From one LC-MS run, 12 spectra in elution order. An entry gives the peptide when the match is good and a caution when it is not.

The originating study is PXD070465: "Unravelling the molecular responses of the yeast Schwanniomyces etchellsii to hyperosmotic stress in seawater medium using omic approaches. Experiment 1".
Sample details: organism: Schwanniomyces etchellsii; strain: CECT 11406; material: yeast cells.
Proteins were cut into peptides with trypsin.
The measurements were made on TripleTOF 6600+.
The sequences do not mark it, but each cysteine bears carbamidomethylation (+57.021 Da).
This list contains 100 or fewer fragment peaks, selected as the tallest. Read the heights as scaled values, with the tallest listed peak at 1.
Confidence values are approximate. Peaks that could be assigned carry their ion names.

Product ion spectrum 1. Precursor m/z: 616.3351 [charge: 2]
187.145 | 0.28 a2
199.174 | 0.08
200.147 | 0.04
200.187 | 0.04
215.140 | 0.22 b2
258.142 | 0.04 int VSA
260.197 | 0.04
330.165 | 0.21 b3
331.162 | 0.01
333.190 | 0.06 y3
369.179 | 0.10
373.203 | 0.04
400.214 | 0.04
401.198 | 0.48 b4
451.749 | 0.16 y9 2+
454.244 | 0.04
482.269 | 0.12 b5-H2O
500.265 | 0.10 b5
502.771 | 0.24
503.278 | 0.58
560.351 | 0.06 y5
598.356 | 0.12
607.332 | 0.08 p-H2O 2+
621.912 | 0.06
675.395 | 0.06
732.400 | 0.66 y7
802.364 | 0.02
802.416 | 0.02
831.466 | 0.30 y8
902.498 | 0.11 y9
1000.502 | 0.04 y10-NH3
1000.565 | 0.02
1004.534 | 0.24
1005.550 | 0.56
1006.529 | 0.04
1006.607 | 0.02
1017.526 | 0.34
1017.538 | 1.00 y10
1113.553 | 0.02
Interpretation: TIDAVGDKVSAR - 99%
Calculated mass: 1230.6568 Da | Share of listed intensity explained: 59% | Order not shown by the fragments: T1-I2, G6-D7, K8-V9, S10-R12

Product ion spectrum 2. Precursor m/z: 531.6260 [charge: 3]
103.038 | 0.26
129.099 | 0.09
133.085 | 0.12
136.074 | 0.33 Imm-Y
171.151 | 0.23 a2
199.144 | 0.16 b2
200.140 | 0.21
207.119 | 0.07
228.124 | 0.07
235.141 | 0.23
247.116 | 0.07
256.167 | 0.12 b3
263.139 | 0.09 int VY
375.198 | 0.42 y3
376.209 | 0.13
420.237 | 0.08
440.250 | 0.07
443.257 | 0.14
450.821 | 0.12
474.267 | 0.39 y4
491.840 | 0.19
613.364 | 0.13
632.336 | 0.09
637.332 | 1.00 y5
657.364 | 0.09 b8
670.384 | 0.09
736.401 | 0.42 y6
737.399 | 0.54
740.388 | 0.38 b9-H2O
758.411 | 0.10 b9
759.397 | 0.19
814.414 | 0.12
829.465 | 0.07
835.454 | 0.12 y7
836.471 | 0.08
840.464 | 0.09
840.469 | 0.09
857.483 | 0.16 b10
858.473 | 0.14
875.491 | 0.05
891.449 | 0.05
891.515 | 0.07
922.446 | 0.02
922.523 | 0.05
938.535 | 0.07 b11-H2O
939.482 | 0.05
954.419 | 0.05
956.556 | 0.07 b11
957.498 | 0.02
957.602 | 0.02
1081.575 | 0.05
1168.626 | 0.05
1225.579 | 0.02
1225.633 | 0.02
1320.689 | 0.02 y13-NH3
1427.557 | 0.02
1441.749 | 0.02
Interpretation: VVGIGSGSTVVYVAER - 99%
Calculated mass: 1591.8570 Da | Share of listed intensity explained: 51% | Order not shown by the fragments: I4-S8, A14-R16

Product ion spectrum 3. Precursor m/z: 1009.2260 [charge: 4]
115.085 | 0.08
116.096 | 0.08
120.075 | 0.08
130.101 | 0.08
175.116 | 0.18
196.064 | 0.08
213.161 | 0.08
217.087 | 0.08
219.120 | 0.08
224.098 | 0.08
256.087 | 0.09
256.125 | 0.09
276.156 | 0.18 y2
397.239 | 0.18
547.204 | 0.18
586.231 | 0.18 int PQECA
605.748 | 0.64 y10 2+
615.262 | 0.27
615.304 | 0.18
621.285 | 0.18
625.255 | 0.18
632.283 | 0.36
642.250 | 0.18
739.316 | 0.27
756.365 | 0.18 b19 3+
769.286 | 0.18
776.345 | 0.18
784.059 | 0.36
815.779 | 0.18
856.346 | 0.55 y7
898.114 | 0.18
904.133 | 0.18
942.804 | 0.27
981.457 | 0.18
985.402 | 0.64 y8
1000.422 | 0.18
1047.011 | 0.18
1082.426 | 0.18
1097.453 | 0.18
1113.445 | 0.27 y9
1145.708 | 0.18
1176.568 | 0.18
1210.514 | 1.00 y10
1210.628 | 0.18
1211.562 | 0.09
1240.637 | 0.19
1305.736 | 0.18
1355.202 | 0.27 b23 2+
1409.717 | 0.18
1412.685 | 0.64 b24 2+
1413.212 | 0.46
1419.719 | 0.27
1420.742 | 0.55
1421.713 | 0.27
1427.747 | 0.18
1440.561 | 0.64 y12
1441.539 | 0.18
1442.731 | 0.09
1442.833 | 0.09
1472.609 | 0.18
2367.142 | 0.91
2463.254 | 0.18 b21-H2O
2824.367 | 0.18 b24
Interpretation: EIFDHIEGLEKPNIHHIDETLIDDPQECADAYEK - 60%

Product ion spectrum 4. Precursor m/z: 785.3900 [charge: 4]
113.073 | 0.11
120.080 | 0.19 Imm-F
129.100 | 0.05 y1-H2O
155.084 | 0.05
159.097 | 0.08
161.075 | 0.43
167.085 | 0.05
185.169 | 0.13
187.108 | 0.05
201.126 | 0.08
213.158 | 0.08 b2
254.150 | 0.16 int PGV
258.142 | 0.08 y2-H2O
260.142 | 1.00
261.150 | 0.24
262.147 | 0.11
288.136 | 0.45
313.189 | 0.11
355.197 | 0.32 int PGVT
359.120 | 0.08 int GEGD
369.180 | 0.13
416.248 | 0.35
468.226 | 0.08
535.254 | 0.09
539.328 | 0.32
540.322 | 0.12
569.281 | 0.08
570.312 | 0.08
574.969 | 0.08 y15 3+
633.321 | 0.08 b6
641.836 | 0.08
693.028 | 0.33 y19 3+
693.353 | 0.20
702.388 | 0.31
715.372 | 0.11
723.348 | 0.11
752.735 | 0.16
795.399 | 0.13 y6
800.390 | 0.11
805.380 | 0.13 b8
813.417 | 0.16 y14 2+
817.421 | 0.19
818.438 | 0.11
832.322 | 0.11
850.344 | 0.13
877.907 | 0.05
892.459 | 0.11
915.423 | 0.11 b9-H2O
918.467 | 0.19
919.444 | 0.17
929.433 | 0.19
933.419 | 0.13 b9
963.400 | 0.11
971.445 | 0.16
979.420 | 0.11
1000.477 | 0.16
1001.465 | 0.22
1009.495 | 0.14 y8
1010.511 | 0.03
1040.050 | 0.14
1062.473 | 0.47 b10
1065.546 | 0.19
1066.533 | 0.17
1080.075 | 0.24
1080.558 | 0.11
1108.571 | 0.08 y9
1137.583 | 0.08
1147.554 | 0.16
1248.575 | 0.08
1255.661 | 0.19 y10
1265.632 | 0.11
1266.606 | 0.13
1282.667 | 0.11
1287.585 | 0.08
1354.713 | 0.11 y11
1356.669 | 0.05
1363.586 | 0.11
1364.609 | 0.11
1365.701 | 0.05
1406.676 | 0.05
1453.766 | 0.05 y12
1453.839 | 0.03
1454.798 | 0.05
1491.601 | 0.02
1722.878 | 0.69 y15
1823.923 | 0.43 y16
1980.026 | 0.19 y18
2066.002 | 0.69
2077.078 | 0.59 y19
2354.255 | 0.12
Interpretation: IVFSGEGDQEPGVTPGDVVFVVDERPHEK - 99%
Calculated mass: 3137.5306 Da | Share of listed intensity explained: 33% | Order not shown by the fragments: I1-V2, F3-E6, G7-D8, G12-V13, G16-D17, V22-D23, E24-K29

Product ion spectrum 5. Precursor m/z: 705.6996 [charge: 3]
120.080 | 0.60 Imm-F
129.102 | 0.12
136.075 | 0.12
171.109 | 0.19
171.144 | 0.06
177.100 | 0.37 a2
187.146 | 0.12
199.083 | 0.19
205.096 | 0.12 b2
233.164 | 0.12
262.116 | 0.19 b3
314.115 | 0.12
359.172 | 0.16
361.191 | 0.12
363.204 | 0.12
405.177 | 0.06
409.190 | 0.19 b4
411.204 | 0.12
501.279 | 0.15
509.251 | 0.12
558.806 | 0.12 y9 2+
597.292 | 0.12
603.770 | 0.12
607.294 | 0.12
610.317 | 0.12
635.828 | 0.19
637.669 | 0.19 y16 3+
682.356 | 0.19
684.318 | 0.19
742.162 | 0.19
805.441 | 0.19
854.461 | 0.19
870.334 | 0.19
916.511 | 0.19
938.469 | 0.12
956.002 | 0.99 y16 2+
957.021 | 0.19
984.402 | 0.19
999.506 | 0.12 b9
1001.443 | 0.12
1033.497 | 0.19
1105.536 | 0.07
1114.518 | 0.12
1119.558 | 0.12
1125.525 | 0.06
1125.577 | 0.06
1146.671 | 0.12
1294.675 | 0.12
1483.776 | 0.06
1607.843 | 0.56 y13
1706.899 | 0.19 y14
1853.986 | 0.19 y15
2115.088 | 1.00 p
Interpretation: GFGFVTFKDRDVLEESLR - 90%
Calculated mass: 2114.0797 Da | Share of listed intensity explained: 47% | Order not shown by the fragments: G1-F2, T6-D9, R10-R18

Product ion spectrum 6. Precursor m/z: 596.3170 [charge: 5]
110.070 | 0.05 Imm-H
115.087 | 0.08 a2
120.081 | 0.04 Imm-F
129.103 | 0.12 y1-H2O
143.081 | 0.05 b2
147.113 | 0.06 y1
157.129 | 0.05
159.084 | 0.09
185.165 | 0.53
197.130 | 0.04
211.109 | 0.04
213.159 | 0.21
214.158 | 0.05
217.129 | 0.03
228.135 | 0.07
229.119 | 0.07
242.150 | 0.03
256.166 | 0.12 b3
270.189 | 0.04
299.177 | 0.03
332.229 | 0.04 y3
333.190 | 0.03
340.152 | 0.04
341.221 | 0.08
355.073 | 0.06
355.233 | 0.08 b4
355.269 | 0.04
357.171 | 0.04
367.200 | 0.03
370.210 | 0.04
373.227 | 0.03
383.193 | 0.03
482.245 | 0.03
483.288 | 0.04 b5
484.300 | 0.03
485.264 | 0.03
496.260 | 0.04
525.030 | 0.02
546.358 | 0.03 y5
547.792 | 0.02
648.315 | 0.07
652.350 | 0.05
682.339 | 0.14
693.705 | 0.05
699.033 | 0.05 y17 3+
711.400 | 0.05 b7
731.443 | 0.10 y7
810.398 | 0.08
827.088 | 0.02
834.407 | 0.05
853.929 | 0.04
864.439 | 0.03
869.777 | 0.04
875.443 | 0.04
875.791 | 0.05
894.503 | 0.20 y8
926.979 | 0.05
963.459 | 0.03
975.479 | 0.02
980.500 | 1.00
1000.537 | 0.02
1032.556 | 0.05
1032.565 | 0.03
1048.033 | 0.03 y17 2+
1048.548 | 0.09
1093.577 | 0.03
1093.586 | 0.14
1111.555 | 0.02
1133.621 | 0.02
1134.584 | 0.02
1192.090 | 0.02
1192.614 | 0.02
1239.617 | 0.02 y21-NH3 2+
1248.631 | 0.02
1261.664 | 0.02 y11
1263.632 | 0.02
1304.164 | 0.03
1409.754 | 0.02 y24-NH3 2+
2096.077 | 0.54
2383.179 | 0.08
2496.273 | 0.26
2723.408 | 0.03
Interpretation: AAIVQIDATPFKQWFETHYGQTLGKK - 90%
Calculated mass: 2976.5498 Da | Share of listed intensity explained: 19% | Order not shown by the fragments: I6-D7, A8-T9, P10-F15, E16-H18, G20-Q21, T22-L23, G24-K25

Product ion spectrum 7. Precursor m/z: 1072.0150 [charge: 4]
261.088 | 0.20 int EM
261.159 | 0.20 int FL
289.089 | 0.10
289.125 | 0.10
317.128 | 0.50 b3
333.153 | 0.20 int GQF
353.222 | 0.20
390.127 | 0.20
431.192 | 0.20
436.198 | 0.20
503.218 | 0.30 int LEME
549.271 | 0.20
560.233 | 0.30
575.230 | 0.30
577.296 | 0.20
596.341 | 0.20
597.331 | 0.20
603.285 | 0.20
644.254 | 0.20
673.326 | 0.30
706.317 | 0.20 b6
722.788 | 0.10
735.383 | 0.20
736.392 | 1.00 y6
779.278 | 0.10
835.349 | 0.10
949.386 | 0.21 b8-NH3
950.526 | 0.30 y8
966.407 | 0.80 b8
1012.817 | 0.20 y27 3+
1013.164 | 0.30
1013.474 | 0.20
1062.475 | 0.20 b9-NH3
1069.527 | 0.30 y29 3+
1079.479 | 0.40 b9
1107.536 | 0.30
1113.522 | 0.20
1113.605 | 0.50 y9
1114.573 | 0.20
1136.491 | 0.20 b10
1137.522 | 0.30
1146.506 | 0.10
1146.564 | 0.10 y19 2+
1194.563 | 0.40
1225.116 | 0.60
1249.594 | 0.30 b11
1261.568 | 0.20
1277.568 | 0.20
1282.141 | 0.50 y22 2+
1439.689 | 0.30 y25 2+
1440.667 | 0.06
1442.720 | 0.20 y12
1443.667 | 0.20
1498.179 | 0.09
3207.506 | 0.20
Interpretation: MGQFLEMEIGITGGEEDGVNNEHVQKESLYTLPETVYK - 90%
Calculated mass: 4284.0243 Da | Share of listed intensity explained: 50% | Order not shown by the fragments: M1-Q3, F4-E6, M7-E8, T12-G13, G14-E16, D17-V19, N20-K26, E27-L29, T31-L32, P33-K38

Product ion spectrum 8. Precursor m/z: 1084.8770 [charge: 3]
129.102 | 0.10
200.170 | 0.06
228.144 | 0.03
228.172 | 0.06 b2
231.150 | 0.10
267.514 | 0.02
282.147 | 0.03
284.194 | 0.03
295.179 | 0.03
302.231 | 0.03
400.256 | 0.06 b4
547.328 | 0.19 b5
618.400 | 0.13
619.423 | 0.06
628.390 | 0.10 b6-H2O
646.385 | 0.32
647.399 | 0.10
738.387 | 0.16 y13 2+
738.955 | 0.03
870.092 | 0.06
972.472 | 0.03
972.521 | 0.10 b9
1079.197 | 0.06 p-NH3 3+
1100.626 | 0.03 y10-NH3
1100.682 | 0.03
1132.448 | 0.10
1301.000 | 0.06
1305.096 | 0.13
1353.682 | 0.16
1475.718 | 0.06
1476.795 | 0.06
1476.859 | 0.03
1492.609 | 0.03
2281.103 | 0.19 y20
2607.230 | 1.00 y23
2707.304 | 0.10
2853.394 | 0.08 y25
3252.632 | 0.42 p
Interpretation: KVTAFVPNDGCLNFVDENDEVLLAGFGRR - 60%

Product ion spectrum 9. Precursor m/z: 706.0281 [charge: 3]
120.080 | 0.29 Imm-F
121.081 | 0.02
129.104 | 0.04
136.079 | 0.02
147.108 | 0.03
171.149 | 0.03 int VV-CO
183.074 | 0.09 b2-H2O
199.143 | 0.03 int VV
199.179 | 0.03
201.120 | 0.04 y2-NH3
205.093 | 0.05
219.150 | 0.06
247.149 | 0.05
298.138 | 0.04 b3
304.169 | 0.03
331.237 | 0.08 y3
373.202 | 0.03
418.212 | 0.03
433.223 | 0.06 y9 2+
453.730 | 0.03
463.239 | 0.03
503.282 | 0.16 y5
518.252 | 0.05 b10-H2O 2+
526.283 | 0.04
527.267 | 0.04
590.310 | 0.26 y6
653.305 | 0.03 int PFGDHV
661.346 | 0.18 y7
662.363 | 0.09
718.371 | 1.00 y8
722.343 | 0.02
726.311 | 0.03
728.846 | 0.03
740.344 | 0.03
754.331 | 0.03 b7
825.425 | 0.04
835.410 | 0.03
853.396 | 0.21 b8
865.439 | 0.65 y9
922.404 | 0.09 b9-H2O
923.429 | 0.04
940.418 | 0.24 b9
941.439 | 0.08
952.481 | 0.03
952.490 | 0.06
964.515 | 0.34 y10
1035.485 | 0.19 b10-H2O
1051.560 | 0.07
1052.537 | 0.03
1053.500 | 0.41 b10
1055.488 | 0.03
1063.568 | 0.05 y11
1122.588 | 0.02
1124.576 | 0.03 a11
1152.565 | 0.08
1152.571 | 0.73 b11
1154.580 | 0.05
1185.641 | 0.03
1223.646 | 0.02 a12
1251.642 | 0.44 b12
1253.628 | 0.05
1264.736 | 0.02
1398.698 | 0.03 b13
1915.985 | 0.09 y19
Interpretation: [+42.0106]-SAPFGDHVSIVVFGASGDLAK - 99%
Calculated mass: 2115.0637 Da | Share of listed intensity explained: 81% | Order not shown by the fragments: S1-A2, F4-H7, G17-D18, L19-K21

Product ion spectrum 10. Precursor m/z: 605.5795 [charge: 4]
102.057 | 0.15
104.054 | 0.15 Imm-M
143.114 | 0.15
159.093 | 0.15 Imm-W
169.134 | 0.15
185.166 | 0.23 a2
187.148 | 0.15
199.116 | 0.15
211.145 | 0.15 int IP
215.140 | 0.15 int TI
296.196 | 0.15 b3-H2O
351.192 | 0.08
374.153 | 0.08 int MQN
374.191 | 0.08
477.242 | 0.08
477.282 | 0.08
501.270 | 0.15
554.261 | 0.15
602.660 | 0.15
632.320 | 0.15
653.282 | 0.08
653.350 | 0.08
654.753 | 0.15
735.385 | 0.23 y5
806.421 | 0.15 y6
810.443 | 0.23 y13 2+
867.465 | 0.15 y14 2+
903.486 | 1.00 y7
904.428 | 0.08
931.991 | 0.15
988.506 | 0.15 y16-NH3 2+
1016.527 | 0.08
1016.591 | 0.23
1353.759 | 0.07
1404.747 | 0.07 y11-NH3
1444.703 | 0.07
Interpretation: IVTIMQNPTNYKIPAWFLNR - 90%
Calculated mass: 2418.2882 Da | Share of listed intensity explained: 53% | Order not shown by the fragments: I1-Q6, P8-I13, W16-R20

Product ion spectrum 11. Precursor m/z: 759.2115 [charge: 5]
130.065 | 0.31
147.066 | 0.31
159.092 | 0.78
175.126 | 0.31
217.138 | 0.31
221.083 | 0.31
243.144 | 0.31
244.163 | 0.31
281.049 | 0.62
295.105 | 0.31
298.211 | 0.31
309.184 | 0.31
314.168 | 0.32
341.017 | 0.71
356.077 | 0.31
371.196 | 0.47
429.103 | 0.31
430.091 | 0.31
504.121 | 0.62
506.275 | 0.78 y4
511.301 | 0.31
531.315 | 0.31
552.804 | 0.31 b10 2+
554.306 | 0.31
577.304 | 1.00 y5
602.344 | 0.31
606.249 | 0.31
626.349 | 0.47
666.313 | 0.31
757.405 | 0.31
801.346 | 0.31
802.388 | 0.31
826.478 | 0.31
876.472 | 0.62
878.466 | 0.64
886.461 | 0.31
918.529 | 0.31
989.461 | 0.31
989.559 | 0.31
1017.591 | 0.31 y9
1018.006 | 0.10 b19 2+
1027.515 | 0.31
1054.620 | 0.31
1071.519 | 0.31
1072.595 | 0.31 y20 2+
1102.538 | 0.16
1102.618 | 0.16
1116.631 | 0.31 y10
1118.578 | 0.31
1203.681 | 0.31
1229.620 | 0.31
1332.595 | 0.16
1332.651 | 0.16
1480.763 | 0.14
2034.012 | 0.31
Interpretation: KPIHAEPPSFVEQSTSAEVLETGIKVVDLLAPYAR - 60%

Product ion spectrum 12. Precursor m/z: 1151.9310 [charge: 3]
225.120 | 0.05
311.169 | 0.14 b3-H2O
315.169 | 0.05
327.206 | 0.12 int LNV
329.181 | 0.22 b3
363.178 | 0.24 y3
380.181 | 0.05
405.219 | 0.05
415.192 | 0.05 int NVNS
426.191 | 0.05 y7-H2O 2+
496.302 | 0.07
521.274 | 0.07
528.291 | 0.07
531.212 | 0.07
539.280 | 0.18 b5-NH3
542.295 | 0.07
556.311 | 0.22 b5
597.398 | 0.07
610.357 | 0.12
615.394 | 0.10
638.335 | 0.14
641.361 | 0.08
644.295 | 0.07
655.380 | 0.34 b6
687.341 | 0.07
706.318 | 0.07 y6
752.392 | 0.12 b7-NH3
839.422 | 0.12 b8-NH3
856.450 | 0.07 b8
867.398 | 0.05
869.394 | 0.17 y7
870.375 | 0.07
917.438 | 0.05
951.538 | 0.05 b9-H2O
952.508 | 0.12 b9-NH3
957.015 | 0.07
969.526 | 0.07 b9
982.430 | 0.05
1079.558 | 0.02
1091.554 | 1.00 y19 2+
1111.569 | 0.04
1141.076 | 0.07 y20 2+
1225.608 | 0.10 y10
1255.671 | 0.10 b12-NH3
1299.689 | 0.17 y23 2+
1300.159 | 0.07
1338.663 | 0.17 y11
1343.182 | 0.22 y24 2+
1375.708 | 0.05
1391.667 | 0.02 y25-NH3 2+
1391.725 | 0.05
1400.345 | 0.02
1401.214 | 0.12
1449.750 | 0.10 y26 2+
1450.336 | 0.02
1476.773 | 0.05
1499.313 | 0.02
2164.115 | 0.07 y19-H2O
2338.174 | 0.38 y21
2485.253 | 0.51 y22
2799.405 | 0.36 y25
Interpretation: LSQLNVNSIFGVPGDFNLSLLDKIYEVDGMR - 90%
Calculated mass: 3452.7650 Da | Share of listed intensity explained: 74% | Order not shown by the fragments: L1-Q3, L4-N5, P13-L20, D22-I24, E26-D28, G29-R31